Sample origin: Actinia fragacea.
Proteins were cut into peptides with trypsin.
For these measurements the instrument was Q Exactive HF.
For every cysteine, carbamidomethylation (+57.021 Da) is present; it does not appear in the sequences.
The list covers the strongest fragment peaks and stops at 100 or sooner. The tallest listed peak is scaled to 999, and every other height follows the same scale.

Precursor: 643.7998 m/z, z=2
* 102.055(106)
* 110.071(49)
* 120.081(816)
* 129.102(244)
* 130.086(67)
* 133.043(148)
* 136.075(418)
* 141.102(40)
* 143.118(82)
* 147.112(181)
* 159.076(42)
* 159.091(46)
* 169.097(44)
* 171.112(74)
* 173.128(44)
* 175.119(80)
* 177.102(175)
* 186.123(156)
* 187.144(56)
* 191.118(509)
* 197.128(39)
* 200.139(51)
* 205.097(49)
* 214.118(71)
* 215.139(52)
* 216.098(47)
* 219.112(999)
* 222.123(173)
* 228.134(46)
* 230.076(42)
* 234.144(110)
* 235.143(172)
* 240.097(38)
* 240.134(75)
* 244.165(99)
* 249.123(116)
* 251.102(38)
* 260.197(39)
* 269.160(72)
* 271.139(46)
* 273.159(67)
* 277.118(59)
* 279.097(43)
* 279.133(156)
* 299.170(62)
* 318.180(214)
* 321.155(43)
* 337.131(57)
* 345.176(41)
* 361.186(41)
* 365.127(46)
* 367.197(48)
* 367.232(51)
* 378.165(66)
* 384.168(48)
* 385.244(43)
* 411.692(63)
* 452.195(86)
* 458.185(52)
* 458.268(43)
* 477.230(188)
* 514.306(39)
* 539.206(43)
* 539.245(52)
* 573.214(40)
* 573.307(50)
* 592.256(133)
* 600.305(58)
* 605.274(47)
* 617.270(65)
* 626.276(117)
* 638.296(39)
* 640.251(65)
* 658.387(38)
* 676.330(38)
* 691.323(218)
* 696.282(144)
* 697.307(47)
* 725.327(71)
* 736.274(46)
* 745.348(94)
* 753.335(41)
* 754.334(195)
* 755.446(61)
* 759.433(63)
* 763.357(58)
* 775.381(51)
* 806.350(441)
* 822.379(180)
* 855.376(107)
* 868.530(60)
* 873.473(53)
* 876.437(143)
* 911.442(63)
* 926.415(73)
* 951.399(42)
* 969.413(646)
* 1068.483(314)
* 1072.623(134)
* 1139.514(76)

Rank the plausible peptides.
FAVYDVDNESK
Reliability: 0.99

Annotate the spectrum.
102.055 [E immonium], 120.081 [F immonium], 129.102 [y1-H2O], 130.086 [y1-NH3], 136.075 [Y immonium], 143.118 [int AV-CO], 147.112 [y1], 171.112 [int AV], 191.118 [a2], 219.112 [b2], 230.076 [int DN], 234.144 [y2], 279.097 [int YD], 318.180 [b3], 345.176 [y3-H2O], 378.165 [int VYD], 458.185 [int VDNE], 477.230 [y4], 592.256 [y5], 691.323 [y6], 806.350 [y7], 951.399 [y8-H2O], 969.413 [y8], 1068.483 [y9], 1139.514 [y10]
Probable co-eluting peptide: YSYNTSLPVSR/2 at m/z 643.82, with 175.119 [y1], 251.102 [b2], 458.268 [y4], 658.387 [y6], 759.433 [y7], 873.473 [y8]